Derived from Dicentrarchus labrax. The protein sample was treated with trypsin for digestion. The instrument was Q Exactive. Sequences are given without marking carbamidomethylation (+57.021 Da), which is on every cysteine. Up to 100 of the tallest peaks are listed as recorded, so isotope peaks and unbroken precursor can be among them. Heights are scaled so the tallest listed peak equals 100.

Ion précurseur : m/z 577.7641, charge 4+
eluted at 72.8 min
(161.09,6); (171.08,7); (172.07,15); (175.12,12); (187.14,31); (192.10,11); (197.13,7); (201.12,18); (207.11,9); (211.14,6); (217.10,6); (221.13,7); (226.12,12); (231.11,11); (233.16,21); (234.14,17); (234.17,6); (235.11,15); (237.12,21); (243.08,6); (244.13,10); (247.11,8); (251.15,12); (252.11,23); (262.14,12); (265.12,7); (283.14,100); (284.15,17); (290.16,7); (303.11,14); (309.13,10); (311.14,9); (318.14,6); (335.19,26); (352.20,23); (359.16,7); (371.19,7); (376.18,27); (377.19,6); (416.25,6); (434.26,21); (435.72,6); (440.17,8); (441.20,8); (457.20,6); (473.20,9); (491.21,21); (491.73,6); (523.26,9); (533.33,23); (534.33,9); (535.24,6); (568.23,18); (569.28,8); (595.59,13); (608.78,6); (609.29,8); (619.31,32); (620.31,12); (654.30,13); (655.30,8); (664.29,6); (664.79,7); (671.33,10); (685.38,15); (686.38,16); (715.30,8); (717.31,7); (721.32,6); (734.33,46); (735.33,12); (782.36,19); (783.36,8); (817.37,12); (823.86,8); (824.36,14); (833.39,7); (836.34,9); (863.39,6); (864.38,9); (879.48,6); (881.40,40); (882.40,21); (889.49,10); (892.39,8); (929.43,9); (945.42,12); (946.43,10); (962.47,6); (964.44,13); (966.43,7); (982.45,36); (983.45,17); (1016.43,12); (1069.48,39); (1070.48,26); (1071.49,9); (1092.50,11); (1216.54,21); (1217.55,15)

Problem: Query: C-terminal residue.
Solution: K, that is, lysine.

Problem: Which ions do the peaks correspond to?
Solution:
y2+ 262.14
y3+ 376.18
y4+ 491.21
y5+ 619.31
y6+ 734.33
y7+ 881.40
y7++ 441.20
y8+ 982.45
y8++ 491.73
y9+ 1069.48
y9++ 535.24
y10+ 1216.54
y10++ 608.78
y14++ 823.86
y15++ 892.39
b2+ 311.14
b7+ 833.39
b8+ 964.44
b9+ 1092.50
b18+++ 721.32
y2-H2O+ 244.13
y3-NH3+ 359.16
y4-H2O+ 473.20
y6-NH3+ 717.31
y7-H2O+ 863.39
y7-NH3+ 864.38
y11-NH3++ 664.29
a2+ 283.14
internal NG 172.07
internal FS-CO 207.11
internal FS-H2O 217.10
internal FS 235.11
internal YT-CO 237.12
internal YT-H2O 247.11
internal LH 251.15
internal HN 252.11
internal YT 265.12
internal NGM 303.11
internal HNG 309.13
internal TLH 352.20
internal HNGM 440.17
a2+ iso1 284.15
y3+ iso1 377.19
y5+ iso1 620.31
y11-NH3++ iso1 664.79
y6+ iso1 735.33
y14++ iso1 824.36
y7+ iso1 882.40
y8+ iso1 983.45
y9+ iso1 1070.48
y9+ iso2 1071.49
y10+ iso1 1217.55

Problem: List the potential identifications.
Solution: FYTLHNGMQFSTFDKDNDK, probability 0.99

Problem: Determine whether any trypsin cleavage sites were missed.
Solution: Cleavage did not occur after K15; the total is 1.

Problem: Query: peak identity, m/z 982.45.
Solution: The identity of the m/z 982.45 peak is y8+: the last 8 residues (TFDKDNDK), charge 1+.